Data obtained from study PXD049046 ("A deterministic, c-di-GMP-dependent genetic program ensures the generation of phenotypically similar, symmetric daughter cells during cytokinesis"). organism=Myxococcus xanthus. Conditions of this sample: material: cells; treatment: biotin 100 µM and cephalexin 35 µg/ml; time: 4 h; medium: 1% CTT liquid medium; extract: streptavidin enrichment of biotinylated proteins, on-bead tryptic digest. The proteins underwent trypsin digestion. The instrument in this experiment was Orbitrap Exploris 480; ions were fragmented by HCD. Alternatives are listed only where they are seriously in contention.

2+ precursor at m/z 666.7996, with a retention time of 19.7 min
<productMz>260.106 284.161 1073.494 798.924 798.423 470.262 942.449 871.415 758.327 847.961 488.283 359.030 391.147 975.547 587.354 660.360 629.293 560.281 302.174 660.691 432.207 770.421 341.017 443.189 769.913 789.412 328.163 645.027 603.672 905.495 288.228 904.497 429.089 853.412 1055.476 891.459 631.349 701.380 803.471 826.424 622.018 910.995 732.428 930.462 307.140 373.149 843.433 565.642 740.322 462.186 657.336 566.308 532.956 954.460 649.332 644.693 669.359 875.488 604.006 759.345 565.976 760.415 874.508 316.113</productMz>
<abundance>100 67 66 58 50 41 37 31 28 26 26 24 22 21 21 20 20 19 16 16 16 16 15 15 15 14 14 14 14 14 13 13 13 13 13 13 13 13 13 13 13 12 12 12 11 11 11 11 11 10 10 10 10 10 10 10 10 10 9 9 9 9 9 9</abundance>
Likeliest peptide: MQMALESVDHTA, 0.99
PTMs: none; Formula: C54H89N15O20S2; Precursor error: -0.2 ppm; Matched intensity: 31%; Bonds covered: 7 of 11; Measured neutral mass: 1331.585 Da; Specificity: one end was not made by the enzyme; Order not fixed by the main ion series: M1-Q2, S7-V8, H10-A12
Peak labels:
328.163	y3+ +HTA
443.189	y4+ +D
629.293	y6+ +SV
758.327	y7+ +E
871.415	y8+ +L
942.449	y9+ +A
1073.494	y10+ +M
260.106	b2+ +MQ
391.147	b3+ +M
462.186	b4+ +A
740.322	y7-H2O+
853.412	y8-H2O+
1055.476	y10-H2O+